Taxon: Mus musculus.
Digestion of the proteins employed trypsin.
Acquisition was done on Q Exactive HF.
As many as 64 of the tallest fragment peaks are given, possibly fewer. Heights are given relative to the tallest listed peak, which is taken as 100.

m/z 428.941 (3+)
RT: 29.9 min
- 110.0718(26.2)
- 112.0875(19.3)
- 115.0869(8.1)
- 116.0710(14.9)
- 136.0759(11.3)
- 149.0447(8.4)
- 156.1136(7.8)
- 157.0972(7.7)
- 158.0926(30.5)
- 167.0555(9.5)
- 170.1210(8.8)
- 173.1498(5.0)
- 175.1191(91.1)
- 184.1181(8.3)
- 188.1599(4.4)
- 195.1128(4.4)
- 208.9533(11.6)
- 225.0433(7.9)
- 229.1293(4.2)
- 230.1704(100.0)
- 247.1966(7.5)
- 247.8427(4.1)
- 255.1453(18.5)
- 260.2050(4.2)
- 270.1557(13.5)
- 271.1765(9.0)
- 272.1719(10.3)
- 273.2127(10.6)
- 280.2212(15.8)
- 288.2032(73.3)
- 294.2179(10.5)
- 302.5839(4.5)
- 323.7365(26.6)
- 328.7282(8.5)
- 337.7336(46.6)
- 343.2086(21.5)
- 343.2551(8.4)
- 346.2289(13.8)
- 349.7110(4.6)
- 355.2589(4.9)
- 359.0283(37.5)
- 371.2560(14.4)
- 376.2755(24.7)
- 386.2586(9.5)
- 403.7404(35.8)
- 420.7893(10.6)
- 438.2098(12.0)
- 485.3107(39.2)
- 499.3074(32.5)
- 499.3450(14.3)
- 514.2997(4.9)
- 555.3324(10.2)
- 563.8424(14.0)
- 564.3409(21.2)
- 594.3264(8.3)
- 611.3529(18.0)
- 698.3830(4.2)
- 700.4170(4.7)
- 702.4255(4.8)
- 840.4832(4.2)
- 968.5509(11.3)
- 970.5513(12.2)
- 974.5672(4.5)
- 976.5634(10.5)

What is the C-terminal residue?
Arginine, written R.

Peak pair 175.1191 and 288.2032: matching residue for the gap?
That is a gap of 113.0841, so it matches leucine or isoleucine (L/I) (residue mass 113.0841).

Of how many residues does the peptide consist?
The peptide is 7 residues long.

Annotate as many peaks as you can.
imm R-NH3: 112.0875
y1-NH3: 158.0926
y1: 175.1191
cleaved tag: 230.1704
y2-NH3: 271.1765
y2: 288.2032
b1(2+): 294.2179
b2-H2O(2+): 328.7282
b2(2+): 337.7336
b3(2+): 386.2586
b5(2+): 499.3074
y4: 514.2997
y5-NH3: 594.3264
y5: 611.3529
y6: 698.3830

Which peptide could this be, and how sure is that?
[TMT6plex]-K[TMT6plex]SPPELR
Certainty: probable

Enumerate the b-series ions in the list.
b1, b2, b3 and b5.